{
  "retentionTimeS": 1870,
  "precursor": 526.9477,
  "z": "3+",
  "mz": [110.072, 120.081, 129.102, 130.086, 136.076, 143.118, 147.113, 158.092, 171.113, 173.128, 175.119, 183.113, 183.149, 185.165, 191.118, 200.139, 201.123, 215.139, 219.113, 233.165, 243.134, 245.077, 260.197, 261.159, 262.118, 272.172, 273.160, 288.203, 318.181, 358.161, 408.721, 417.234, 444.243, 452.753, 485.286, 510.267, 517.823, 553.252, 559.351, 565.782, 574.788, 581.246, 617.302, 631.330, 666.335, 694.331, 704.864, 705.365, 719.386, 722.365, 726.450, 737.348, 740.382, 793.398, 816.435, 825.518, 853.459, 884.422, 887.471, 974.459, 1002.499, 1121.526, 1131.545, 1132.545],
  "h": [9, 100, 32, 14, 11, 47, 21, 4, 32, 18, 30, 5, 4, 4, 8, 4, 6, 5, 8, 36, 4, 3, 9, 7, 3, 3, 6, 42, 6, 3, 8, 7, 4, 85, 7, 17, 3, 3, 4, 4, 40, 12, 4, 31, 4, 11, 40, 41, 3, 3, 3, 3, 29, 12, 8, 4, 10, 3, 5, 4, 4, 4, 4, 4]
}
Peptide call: VAFIEDAPYRELR
Conf.: 99%
Bond coverage: 9 of 12
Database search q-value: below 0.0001
Organism: Aliivibrio salmonicida
Measured neutral mass: 1577.821 Da
Ions assigned: 120.081 [immonium F], 136.076 [immonium Y], 143.118 [a2], 158.092 [y1-NH3], 171.113 [b2], 175.119 [y1], 191.118 [int. AF-CO], 215.139 [int. IE-CO], 219.113 [int. AF], 233.165 [int. FI-CO], 243.134 [int. IE], 245.077 [int. ED], 261.159 [int. FI], 288.203 [y2], 318.181 [b3], 358.161 [int. IED], 408.721 [y6-NH3 2+], 417.234 [y6 2+], 444.243 [y7-NH3 2+], 452.753 [y7 2+], 510.267 [y8 2+], 565.782 [y9-H2O 2+], 574.788 [y9 2+], 631.330 [y10 2+], 704.864 [y11 2+], 705.365 [y11 2+ isotope], 719.386 [y5-NH3], 740.382 [y12 2+], 816.435 [y6-NH3], 887.471 [y7-NH3], 1002.499 [y8-NH3], 1131.545 [y9-NH3], 1132.545 [y9-NH3 isotope]

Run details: Sample species: Aliivibrio salmonicida LFI1238. The sample: strain: LFI1238; medium: minimal medium with 1% beta-chitin as sole carbon source; time: mid-exponential phase. Proteins were subjected to digestion with trypsin. Mass spectrometer: Q Exactive. Fragmentation method: HCD.